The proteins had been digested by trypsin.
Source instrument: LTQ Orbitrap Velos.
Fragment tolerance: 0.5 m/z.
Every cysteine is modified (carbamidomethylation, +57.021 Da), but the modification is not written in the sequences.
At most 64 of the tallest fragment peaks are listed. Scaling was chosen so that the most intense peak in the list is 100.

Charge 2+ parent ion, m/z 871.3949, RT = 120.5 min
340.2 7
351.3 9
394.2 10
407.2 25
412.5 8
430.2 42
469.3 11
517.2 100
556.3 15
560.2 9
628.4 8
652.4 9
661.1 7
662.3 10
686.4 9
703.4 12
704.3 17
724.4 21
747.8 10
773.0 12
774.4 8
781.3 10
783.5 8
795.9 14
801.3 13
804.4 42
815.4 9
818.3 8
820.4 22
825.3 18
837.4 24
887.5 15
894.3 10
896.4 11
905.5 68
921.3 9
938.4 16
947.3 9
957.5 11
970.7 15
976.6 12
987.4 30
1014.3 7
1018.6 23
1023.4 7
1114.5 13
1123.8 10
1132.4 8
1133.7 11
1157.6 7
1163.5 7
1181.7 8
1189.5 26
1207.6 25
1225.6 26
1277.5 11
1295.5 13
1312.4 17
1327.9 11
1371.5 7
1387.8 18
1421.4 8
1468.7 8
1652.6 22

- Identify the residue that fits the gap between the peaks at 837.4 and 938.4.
  That is a gap of 101.0, so it matches threonine (T) (residue mass 101.0).

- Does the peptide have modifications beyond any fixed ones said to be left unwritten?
  No modification to report.

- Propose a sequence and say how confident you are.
    NEYDSDITTWSPTGR | 0.99

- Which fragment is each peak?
  * 430.2 = y4
* 517.2 = y5
* 703.4 = y6
* 804.4 = y7
* 905.5 = y8
* 1018.6 = y9
* 1133.7 = y10
* 407.2 = b3
* 837.4 = b7
* 938.4 = b8
* 1225.6 = b10
* 1312.4 = b11
* 686.4 = y6-NH3
* 887.5 = y8-H2O
* 820.4 = b7-NH3
* 921.3 = b8-NH3
* 1207.6 = b10-H2O
* 1295.5 = b11-NH3

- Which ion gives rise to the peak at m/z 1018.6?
  Ion: y9. m/z: 1018.6. Corresponds to the last 9 residues (ITTWSPTGR), charge 1+.